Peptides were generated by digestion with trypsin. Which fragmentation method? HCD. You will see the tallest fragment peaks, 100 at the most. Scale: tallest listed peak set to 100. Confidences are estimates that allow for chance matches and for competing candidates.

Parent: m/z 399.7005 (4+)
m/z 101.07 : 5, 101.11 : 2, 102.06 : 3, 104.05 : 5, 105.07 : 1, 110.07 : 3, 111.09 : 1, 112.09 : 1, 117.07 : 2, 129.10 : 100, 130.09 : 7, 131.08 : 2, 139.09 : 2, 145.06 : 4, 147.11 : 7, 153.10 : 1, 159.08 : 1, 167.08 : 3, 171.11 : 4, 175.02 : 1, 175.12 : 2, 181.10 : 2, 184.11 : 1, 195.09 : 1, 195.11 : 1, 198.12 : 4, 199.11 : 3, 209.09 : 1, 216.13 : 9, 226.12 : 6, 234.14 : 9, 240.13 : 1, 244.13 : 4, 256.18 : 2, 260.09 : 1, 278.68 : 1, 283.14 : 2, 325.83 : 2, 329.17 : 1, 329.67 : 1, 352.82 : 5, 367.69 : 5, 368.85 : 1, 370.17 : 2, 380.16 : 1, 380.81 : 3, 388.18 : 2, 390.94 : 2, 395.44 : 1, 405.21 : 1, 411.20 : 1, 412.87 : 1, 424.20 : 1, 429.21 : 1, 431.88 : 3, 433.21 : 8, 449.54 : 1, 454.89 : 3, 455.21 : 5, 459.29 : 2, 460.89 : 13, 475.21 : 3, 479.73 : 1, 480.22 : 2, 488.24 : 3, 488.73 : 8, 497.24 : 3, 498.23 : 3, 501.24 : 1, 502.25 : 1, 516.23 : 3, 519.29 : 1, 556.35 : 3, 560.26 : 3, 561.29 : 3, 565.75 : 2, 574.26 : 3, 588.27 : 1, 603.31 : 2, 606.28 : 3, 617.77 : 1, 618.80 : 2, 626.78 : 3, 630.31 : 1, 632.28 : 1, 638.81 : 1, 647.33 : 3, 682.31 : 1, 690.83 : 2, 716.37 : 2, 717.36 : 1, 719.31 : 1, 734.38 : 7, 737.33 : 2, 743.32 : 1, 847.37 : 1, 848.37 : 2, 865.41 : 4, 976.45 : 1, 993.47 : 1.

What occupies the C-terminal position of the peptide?
Lysine [K].

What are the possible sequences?
SKSGDKQMSQRESK
Posterior probability: 0.99

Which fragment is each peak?
129.10: y1-18; 460.89: y12^3; 216.13: b2; 234.14: y2; 488.73: y8-17^2; 433.21: y7^2; 130.09: y1-17; 734.38: y6; 147.11: y1; 101.07: Q immonium; 104.05: M immonium; 367.69: y6^2; 198.12: b2-18; 865.41: y7; 488.24: y8-18^2; 497.24: y8^2; 561.29: y9^2; 102.06: E immonium; 475.21: b5; 454.89: b12^3; 199.11: b2-17; 431.88: y11^3; 101.11: K immonium; 388.18: internal KSGD; 690.83: y12^2; 618.80: y10^2; 603.31: b6; 716.37: y6-18; 717.36: y6-17; 519.29: y4; 993.47: y8; 638.81: y11-17^2; 412.87: y10^3; 682.31: y12-17^2; 976.45: y8-17; 260.09: internal SGD; 429.21: internal GDKQ; 395.44: p-17^4; 112.09: R-17 immonium

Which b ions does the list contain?
b2, b5, b6 and b12.

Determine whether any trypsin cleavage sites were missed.
3 skipped, after K2, K6 and R11.

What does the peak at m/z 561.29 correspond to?
The identity of the m/z 561.29 peak is y9^2: the last 9 residues (KQMSQRESK), charge 2+.